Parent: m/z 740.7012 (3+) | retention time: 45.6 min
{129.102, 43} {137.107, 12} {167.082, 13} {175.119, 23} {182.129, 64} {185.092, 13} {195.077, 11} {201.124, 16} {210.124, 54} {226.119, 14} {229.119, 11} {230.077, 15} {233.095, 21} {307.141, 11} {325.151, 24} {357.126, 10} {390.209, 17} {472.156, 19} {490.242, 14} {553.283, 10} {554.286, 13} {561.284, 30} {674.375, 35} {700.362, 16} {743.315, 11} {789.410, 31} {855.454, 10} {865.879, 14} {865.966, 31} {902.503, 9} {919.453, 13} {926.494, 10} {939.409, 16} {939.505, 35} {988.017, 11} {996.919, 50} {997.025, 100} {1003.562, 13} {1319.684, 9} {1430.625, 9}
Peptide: [+42.0106]-GKDFSGRPQMATLDIASNNR
Estimated probability: 60%
Close rivals: nothing close
Observed mass: 2219.082 Da
Explained peaks: 175.119 -> y1, 210.124 -> b2-18, 325.151 -> b3-18, 490.242 -> y4, 561.284 -> y5

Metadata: The material is from Homo sapiens. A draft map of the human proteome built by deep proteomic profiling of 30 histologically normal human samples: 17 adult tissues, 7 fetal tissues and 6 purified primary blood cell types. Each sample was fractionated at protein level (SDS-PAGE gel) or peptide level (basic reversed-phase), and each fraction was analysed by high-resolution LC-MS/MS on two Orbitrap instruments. Recorded for this sample: clinical group: histologically normal; time: adult; material: adrenal gland; extract: SDS-PAGE gel protein fractionation; method: gel fractionation, LTQ Orbitrap Elite; fraction: 14. The protein sample was treated with trypsin for digestion. Fragmentation mode: HCD.